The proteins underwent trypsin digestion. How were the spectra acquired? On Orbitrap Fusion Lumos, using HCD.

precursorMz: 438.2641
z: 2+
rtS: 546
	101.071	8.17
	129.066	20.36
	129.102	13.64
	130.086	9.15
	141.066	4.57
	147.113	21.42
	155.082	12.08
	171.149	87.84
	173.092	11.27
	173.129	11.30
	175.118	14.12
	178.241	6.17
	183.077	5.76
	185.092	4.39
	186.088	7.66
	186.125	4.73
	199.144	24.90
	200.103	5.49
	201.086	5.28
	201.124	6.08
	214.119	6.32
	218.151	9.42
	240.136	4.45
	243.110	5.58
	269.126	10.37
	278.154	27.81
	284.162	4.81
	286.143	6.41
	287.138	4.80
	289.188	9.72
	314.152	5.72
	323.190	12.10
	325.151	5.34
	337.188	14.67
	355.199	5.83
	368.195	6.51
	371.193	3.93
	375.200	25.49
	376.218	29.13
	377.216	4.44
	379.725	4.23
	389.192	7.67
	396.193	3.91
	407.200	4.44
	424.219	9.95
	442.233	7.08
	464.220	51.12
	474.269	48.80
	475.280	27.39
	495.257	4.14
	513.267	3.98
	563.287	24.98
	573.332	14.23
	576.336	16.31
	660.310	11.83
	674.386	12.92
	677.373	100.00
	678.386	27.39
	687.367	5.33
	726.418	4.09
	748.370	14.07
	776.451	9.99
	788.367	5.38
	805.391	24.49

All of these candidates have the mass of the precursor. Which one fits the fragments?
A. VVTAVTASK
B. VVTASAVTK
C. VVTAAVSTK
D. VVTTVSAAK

Pick D, VVTTVSAAK.

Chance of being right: 99%
Assigned peaks: y7 677.373; a2 171.149; y4 376.218; y5 475.280; b2 199.144; y1 147.113; y6 576.336; y1-H2O 129.102; y8 776.451; y3 289.188; y2 218.151; y1-NH3 130.086; y2-NH3 201.124; y8-H2O²⁺ 379.725